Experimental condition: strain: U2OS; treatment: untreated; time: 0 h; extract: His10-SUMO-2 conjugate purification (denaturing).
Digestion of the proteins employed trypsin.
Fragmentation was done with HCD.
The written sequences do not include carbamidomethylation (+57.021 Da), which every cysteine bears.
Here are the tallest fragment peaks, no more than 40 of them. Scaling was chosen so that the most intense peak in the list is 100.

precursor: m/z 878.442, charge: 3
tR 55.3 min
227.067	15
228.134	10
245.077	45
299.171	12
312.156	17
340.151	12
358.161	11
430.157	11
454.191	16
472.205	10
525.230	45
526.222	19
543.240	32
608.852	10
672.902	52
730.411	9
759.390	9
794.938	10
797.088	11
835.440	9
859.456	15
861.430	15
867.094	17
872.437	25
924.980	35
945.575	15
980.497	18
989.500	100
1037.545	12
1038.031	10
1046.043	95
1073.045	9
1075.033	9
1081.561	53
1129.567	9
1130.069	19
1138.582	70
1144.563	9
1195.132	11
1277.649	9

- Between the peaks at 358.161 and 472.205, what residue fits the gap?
  Here the gap is 114.044, a match for asparagine (N) with its residue mass of 114.043.

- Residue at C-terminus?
  Lysine, symbol K.

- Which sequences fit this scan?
  - EDINAIEMEEDKRDLISREISK, 99%

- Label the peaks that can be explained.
    989.500 y16++
  1046.043 y17++
  1138.582 y19++
  1081.561 y18++
  672.902 y11++
  245.077 b2
  525.230 b5-H2O
  924.980 y15++
  543.240 b5
  872.437 parent-H2O+++
  1130.069 y19-NH3++
  980.497 y16-H2O++
  454.191 b4-H2O
  859.456 y14++
  945.575 y8
  227.067 b2-H2O
  299.171 internal INA
  340.151 b3-H2O
  1195.132 y20++
  797.088 y20+++
  358.161 b3
  794.938 y13++
  228.134 internal IN
  472.205 b4
  608.852 y10++
  759.390 y19+++
  1129.567 y19-H2O++
  730.411 y12++
  1073.045 y18-NH3++